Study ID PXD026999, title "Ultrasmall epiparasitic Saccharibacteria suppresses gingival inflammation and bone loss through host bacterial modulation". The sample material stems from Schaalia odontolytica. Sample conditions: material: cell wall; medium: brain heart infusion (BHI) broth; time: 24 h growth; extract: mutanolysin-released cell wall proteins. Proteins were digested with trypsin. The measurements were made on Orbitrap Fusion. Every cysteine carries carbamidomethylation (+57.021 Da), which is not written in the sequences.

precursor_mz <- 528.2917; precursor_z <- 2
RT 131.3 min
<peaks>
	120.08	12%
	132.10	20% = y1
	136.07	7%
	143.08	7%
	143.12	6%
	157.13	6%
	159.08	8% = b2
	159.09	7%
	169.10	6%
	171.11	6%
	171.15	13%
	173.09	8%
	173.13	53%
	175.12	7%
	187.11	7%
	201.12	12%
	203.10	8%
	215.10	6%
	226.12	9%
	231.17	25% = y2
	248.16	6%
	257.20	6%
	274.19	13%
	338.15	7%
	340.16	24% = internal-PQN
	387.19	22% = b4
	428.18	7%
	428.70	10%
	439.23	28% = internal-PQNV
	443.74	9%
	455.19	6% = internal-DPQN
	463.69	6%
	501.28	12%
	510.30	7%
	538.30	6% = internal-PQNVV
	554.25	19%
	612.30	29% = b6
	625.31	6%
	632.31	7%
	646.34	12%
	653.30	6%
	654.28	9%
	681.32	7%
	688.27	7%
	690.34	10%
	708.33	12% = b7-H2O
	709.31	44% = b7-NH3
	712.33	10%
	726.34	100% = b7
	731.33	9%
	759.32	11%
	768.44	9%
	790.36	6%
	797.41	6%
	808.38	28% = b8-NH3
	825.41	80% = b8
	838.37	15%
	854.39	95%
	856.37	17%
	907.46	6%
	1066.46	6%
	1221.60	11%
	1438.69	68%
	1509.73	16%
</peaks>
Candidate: TGIDPQNVVL (very high, 99%)
PTMs: none; Elemental formula: C46H78N12O16; Calculated monoisotopic mass: 1054.5659 Da; Share of listed intensity explained: 41%; Cleavages seen: 6 of 9; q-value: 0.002; Protein match: Ribonuclease J (rnj, A0A2X0VEJ6); Protein positions: 448-457; Species: Schaalia odontolytica; Precursor neutral mass: 1054.569 Da; Residues whose order the peaks leave open: T1-G2, I3-D4, P5-Q6